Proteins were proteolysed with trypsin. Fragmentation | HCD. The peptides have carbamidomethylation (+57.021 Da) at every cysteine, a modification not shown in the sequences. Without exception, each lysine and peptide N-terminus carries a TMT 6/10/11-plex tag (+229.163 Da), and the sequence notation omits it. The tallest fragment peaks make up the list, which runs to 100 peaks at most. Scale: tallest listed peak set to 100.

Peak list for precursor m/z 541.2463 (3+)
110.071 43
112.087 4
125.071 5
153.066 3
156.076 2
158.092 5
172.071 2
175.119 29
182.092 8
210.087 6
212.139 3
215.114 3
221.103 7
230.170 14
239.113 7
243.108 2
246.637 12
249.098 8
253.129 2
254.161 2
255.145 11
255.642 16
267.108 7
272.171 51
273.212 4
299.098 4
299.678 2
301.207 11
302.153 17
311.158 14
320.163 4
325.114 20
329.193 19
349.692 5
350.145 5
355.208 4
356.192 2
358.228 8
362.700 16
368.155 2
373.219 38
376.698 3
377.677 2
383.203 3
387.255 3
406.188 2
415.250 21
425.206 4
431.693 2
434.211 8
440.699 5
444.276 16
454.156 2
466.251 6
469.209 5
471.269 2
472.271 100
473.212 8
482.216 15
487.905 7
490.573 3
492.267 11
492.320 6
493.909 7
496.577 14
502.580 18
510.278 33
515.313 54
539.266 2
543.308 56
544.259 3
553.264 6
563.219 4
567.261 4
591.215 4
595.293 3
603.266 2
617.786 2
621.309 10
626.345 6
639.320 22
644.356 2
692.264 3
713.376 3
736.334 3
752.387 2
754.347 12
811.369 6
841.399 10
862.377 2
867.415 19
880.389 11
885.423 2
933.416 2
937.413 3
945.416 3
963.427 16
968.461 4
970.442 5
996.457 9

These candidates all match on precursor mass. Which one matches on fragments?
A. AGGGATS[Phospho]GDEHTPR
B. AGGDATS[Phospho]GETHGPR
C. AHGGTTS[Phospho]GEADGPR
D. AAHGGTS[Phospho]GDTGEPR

Selected: A, AGGGATS[Phospho]GDEHTPR.

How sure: 99%
Peaks accounted for: [(472.27, "b4"), (543.31, "b5"), (515.31, "a5"), (272.17, "y2"), (110.07, "H immonium"), (373.22, "y3"), (510.28, "y4"), (175.12, "y1"), (639.32, "y5"), (415.25, "b3"), (255.64, "y4 2+"), (444.28, "a4"), (230.17, "cleaved tag"), (311.16, "y5-H2O 2+"), (246.64, "y4-H2O 2+"), (754.35, "y6"), (880.39, "y8-H3PO4"), (492.27, "y4-H2O"), (255.15, "y2-NH3"), (301.21, "b1"), (621.31, "y5-H2O"), (249.10, "int(EH-H2O)"), (358.23, "b2"), (221.10, "int(HT-H2O)"), (267.11, "int(EH)"), (239.11, "int(HT)"), (626.35, "b6-H2O"), (350.15, "int(EHT-H2O)"), (158.09, "y1-NH3"), (440.70, "y8-H3PO4 2+"), (112.09, "R-NH3 immonium"), (273.21, "a1"), (355.21, "y3-H2O"), (320.16, "y5 2+"), (713.38, "b7-H3PO4"), (387.26, "a3"), (736.33, "y6-H2O"), (885.42, "b9-H3PO4"), (172.07, "int(GGG)"), (356.19, "y3-NH3"), (406.19, "y7 2+"), (254.16, "y2-H2O"), (243.11, "int(GGGA)"), (644.36, "b6"), (377.68, "y6 2+"), (368.16, "int(EHT)")]